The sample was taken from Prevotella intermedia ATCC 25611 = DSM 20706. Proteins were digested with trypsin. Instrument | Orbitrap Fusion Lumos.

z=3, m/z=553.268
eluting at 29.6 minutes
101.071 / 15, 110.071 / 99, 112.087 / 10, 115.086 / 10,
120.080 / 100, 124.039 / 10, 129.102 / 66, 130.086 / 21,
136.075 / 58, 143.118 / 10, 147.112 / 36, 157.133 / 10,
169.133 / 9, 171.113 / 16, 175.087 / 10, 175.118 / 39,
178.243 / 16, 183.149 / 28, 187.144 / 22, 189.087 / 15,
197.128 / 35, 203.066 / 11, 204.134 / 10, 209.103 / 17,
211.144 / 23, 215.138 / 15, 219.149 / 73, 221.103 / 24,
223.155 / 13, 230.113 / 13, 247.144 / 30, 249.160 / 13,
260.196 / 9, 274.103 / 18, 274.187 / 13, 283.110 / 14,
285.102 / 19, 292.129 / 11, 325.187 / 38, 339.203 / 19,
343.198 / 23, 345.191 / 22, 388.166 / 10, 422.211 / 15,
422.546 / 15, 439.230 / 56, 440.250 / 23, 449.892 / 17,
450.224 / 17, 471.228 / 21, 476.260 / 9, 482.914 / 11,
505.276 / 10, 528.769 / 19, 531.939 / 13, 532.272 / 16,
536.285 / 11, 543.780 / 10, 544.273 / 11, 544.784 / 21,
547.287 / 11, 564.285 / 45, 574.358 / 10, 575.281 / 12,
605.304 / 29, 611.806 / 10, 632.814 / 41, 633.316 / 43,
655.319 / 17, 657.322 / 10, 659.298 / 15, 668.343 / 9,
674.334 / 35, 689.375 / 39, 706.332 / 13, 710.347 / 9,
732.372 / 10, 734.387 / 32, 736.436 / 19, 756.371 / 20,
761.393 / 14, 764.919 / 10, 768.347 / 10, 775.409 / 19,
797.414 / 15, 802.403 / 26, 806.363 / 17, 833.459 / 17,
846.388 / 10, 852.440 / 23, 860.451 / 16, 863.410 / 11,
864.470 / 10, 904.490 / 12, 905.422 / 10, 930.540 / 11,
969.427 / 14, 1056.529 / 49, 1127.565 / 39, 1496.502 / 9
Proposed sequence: FVM[+15.9949]HAGFYHIYTR
Confidence in the match: very high
Other contenders: none
Mods: oxidation on M3; Theoretical neutral mass: 1656.7871 Da; Share of listed intensity explained: 45%; Bonds covered: 9 of 12; Precursor neutral mass: 1656.782 Da; Order not shown by the fragments: F1-V2, H9-I10, Y11-T12
Identified fragments: y1 (175.118); y3 (439.230); y5 (689.375); y5 2+ (345.191); y6 (852.440); y8 (1056.529); y8 2+ (528.769); y9 (1127.565); y9 2+ (564.285); y10 2+ (632.814); y10 3+ (422.211); y11 2+ (706.332); y11 3+ (471.228); b2 (247.144); b6 (659.298); b7 (806.363); b8 (969.427); y11-CH4SO 2+ (674.334); a2 (219.149); p-CH4SO 3+ (531.939); immonium H (110.071); immonium R-NH3 (112.087); immonium F (120.080); immonium Y (136.075); y10 3+ isotope (422.546); p-CH4SO 3+ isotope (532.272); y10 2+ isotope (633.316)